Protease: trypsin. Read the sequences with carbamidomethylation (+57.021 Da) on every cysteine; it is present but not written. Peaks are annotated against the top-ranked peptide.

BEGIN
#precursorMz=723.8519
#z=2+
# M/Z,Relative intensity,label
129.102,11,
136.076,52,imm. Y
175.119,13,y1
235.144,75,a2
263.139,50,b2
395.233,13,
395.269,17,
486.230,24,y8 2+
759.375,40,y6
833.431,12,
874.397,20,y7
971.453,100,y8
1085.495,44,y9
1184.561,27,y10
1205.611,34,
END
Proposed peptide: YVVNPDNNENLR - high
Modified residues: none; Elemental formula: C61H95N19O22; Calculated monoisotopic mass: 1445.6899 Da; Precursor mass error: -0.5 ppm; Explained intensity: 84%; Bonds covered: 6 of 11; Observed mass: 1445.689 Da